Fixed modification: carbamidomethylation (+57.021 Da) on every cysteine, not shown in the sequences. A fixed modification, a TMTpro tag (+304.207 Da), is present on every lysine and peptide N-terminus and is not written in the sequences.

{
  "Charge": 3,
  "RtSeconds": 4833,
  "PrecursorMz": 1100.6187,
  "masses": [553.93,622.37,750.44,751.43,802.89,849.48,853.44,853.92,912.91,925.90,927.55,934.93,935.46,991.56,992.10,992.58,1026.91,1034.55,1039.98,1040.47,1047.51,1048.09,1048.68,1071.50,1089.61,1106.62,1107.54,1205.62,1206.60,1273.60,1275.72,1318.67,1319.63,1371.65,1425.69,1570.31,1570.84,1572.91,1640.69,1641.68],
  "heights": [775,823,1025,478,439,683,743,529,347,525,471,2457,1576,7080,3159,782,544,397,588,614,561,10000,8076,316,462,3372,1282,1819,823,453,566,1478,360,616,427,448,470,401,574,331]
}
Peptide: VTVRPSIGYAQQTYIIVPCVGAGNK
Confidence in the match: 90%
Calculated mass: 3298.8357 Da
Precursor mass error: -0.4 ppm
Protein: Serine protease (KY5_7358c, A0A291QLI5)
Protein positions: 258-282
Species: Streptomyces formicae
Observed mass: 3298.834 Da
Residues whose order the peaks leave open: V1-Q12, P18-C19, G21-A22, G23-K25
Peak identities: 553.93 -> y8++; 622.37 -> y3+; 750.44 -> y5+; 751.43 -> y5+ isotope; 802.89 -> b12++; 849.48 -> y6+; 853.44 -> b13++; 927.55 -> b6-NH3+; 934.93 -> b14++; 991.56 -> b15++ or y7-H2O+; 1048.09 -> b16++; 1106.62 -> y8+; 1107.54 -> y8+ isotope; 1205.62 -> y9+; 1206.60 -> y9+ isotope; 1275.72 -> b20++; 1318.67 -> y10+; 1319.63 -> y10+ isotope

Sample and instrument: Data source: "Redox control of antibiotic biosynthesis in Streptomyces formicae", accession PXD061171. Origin (species): Streptomyces formicae. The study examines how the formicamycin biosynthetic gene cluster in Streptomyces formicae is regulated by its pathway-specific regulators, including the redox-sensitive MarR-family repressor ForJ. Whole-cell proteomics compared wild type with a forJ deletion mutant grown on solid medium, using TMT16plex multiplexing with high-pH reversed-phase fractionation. Conditions of this sample: material: whole-cell biomass; medium: SFM agar; time: 5 days growth. Proteolysis: trypsin. Spectra were acquired by CID fragmentation; the instrument was Orbitrap Eclipse. MS2 resolution: low (0.5 m/z tolerance).